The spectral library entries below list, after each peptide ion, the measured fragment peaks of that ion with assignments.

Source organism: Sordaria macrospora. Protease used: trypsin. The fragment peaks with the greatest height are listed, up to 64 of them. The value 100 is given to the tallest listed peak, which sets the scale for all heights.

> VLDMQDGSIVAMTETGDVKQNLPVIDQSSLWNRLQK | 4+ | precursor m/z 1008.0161
	(328.186, 38) "b3"
	(355.161, 3)
	(373.171, 3) "internal-DGSI"
	(375.133, 7) "internal-DMQ"
	(383.229, 5)
	(459.226, 3) "b4"
	(472.240, 3)
	(490.157, 3) "internal-DMQD"
	(583.272, 3)
	(587.286, 3) "b5"
	(658.403, 4) "y5"
	(702.308, 3) "b6"
	(729.285, 3)
	(828.346, 3) "b8-H2O"
	(844.480, 7) "y6"
	(991.181, 4) "y26^3"
	(1024.211, 3) "y27^3"
	(1044.609, 5) "y8"
	(1062.224, 4)
	(1084.096, 5) "y18^2"
	(1131.624, 7) "y9"
	(1134.635, 5)
	(1191.254, 3)
	(1191.607, 6)
	(1242.652, 3) "y10-NH3"
	(1259.687, 19) "y10"
	(1374.717, 14) "y11"
	(1387.674, 3)
	(1450.732, 6) "y25^2"
	(1477.807, 3)
	(1478.254, 3)
	(1487.790, 5) "y12"
	(1592.808, 3)
	(1666.866, 3) "y14-NH3"
	(1683.917, 40) "y14"
	(1685.906, 4)
	(1796.963, 3)
	(2023.072, 3)
	(2039.104, 6) "y17"
	(2266.274, 17) "y19"
	(2438.321, 18) "y21"
	(2539.366, 23) "y22"
	(2651.392, 3) "y23-NH3"
	(2668.402, 15) "y23"
	(2769.411, 43)
	(2769.449, 8) "y24"
	(2883.409, 4)
	(2900.428, 33)
	(2900.496, 12) "y25"
	(2953.481, 4) "y26-H2O"
	(2971.483, 100) "y26"
	(3052.537, 3) "y27-H2O"
	(3070.545, 68) "y27"
	(3072.531, 6) "b29"
	(3184.642, 6)
	(3270.655, 3) "y29"
	(3327.683, 29) "y30"
	(3424.703, 6) "y31-H2O"
	(3442.718, 38) "y31"
	(3535.776, 3)
	(3552.751, 22) "y32-H2O"
	(3701.806, 7) "y33"
	(3799.822, 5) "y34-NH3"
	(3816.831, 14) "y34"
Probability correct: 0.99